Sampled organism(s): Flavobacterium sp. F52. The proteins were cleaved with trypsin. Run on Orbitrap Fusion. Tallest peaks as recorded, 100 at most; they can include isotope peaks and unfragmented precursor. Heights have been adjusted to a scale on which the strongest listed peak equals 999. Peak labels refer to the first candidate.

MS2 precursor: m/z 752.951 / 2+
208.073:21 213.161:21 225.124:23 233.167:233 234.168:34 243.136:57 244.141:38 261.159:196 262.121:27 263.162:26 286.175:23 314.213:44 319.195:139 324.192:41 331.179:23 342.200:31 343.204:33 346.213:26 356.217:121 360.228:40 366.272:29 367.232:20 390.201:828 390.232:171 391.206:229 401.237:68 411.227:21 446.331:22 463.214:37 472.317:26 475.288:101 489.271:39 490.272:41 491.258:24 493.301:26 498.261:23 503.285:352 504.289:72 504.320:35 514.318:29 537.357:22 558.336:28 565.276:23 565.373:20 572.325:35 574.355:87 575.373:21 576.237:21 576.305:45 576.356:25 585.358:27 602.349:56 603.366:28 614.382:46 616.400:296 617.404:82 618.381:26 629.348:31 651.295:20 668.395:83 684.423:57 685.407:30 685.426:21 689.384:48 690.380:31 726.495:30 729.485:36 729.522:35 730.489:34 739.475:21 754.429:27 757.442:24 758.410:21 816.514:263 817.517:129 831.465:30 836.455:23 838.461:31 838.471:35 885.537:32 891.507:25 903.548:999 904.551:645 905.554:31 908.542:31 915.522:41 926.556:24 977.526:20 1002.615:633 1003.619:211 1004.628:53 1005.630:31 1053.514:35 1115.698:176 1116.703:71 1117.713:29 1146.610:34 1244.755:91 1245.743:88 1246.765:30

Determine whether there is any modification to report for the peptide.
Nope.

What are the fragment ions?
y3 +TAK = 319.20; y4 +A = 390.23; y6 +IL = 616.40; y7 +L = 729.49; y8 +S = 816.51; y9 +S = 903.55; y10 +V = 1002.62; y11 +L = 1115.70; b2 +FI = 261.16; b3 +E = 390.20; b4 +L = 503.29; b5 +V = 602.35; b6 +S = 689.38; y9-H2O = 885.54; y10-NH3++ = 493.30; b7-H2O = 758.41; a4 = 475.29; a5 = 574.36; LV internal = 213.16; LAT internal = 286.18; ELV-H2O internal = 324.19; ELV internal = 342.20; IEL internal = 356.22; SSLI internal = 401.24; b3 isotope = 391.21; b4 isotope = 504.29; y6 isotope = 617.40; y7 isotope = 730.49; y8 isotope = 817.52; y9 isotope = 904.55; y9 2nd isotope = 905.55; y10 isotope = 1003.62; y10 2nd isotope = 1004.63; y10 3rd isotope = 1005.63; y11 isotope = 1116.70; y11 2nd isotope = 1117.71

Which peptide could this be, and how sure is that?
FIELVSSLILATAK (prob. 99%)

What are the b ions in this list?
b2, b3, b4, b5 and b6.